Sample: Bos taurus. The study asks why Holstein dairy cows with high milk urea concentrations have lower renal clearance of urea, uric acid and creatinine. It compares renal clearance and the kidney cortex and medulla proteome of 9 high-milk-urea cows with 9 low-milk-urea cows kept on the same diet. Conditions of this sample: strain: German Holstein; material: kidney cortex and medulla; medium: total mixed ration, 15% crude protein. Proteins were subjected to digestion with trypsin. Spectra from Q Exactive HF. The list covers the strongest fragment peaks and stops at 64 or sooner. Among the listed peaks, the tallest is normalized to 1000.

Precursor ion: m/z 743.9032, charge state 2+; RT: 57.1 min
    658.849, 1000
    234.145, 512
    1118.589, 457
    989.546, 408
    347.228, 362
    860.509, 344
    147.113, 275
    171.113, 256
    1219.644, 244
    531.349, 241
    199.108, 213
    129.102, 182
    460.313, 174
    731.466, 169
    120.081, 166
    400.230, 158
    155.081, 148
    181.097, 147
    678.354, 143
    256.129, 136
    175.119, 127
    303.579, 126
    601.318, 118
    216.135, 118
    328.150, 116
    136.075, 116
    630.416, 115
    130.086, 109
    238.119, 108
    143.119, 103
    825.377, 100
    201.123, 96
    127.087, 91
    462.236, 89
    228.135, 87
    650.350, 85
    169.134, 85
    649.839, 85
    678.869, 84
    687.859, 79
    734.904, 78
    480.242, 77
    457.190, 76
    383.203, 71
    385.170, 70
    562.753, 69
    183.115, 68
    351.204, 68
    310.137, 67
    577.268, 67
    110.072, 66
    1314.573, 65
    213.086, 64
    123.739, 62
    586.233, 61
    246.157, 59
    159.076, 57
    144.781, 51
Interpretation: LGPTEEETVALLSK - near certain, 99%
Elemental formula: C65H111N15O24; Calculated monoisotopic mass: 1485.7926 Da; Share of listed intensity explained: 78%; Cleavages seen: 12 of 13; Source protein: Inositol polyphosphate 1-phosphatase (INPP1, P21327); Protein positions: 96-109; Observed mass: 1485.792 Da; Order not fixed by the main ion series: L1-G2
Labelled peaks: 127.087 [int. GP-28], 129.102 [y1-18], 130.086 [y1-17], 143.119 [a2], 147.113 [y1], 155.081 [int. GP], 171.113 [b2], 181.097 [int. PT-18], 199.108 [int. PT], 201.123 [int. TV], 216.135 [y2-18], 234.145 [y2], 238.119 [int. GPT-18], 256.129 [int. GPT], 310.137 [int. PTE-18], 328.150 [int. PTE], 347.228 [y3], 351.204 [b4-18], 385.170 [int. GPTE], 457.190 [int. PTEE], 460.313 [y4], 480.242 [b5-18], 531.349 [y5], 586.233 [int. PTEEE], 601.318 [y11-18^2+], 630.416 [y6], 649.839 [y12-18^2+], 658.849 [y12^2+], 678.354 [y13-18^2+], 731.466 [y7], 734.904 [p-18^2+], 860.509 [y8], 989.546 [y9], 1118.589 [y10], 1219.644 [y11]